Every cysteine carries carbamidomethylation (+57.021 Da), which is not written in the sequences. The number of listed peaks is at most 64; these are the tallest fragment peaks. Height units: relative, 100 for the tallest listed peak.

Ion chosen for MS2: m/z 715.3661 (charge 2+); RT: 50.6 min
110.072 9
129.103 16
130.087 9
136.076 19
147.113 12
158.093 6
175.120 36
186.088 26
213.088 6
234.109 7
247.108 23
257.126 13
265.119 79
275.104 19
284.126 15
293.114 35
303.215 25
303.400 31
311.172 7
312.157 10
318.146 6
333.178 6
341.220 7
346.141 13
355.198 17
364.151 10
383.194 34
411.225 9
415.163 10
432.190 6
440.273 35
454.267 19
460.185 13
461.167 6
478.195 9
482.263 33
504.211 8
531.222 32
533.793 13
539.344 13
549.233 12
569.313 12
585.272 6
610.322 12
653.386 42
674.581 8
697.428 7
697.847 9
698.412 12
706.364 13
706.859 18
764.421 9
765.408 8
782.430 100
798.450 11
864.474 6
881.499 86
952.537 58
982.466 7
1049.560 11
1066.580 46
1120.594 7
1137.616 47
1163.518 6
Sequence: EYANAVENVHKR
Probability correct: 99%
Not ruled out: n/a
PTMs: none | Monoisotopic mass: 1428.7110 Da | Precursor error: +4.7 ppm | Bonds covered: 10 of 11 | Organism: Drosophila melanogaster | Order taken from the database: E1-Y2
Fragment ions:
- y6, 782.430
- y7, 881.499
- a2, 265.119
- y8, 952.537
- y10, 1137.616
- y9, 1066.580
- y5, 653.386
- y1, 175.120
- y3, 440.273
- b2, 293.114
- b5-H2O, 531.222
- internal AN, 186.088
- y2, 303.215
- b2-H2O, 275.104
- immonium Y, 136.076
- parent-NH3^2, 706.859
- parent-H2O^2, 706.364
- y4, 539.344
- internal ANA, 257.126
- b3-H2O, 346.141
- b4-H2O, 460.185
- y9^2, 533.793
- b5, 549.233
- y10^2, 569.313
- y9-NH3, 1049.560
- b3, 364.151
- immonium H, 110.072
- b4, 478.195
- y6-H2O, 764.421
- y6-NH3, 765.408
- y10-NH3, 1120.594
- y7-NH3, 864.474
- y1-NH3, 158.093
- b4-NH3, 461.167

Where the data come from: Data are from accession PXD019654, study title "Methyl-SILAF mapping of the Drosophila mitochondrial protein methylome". Sampled organism(s): Drosophila melanogaster. Larvae grown on holidic food with light or isotope-labelled serine; total larval proteins reduced, alkylated, trypsin-digested, desalted on C18; LC-MS/MS on Q Exactive HF. Digested with trypsin. Frag. method: HCD.